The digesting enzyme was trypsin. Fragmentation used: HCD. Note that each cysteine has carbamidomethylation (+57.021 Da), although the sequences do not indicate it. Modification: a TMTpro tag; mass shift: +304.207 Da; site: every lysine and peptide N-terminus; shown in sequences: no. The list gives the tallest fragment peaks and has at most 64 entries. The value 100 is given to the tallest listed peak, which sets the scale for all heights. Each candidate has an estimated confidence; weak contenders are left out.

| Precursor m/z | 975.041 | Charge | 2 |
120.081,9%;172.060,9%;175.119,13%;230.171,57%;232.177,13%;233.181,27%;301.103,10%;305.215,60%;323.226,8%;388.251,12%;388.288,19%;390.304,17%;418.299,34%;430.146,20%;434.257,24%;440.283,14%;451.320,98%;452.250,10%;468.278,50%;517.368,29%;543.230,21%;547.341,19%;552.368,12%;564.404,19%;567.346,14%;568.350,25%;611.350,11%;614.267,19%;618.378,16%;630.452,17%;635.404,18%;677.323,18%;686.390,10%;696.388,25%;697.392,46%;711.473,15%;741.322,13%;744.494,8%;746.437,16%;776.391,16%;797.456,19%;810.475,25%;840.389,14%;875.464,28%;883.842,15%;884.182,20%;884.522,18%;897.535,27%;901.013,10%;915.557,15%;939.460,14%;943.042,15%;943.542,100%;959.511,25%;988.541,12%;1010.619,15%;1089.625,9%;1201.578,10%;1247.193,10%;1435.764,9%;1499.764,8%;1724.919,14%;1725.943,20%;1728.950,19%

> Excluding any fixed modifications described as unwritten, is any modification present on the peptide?
Yes, it carries oxidation on M1.

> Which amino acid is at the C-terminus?
Lysine, written K.

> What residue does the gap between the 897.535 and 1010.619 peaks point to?
The residue mass of leucine or isoleucine (L/I) is 113.084, which matches the gap of 113.084.

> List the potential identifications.
M[Oxidation]CEVVLGEFLK
Estimated confidence: very strong, 99%
Other contenders: none close

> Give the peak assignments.
  451.320 y1
  305.215 tag ion
  875.464 b5-CH4SO
  897.535 y5
  564.404 y2
  677.323 b3-CH4SO
  776.391 b4-CH4SO
  943.042 parent-CH4SO++
  1010.619 y6
  711.473 y3
  840.389 b4
  939.460 b5
  741.322 b3
  988.541 b6-CH4SO
  452.250 b1
  120.081 imm. F

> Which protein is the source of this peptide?
Protein VAC14 homolog (VAC14, Q08AM6, Homo sapiens), residues 235 to 245.

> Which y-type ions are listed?
y1, y2, y3, y5 and y6.

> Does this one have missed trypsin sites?
No missed sites.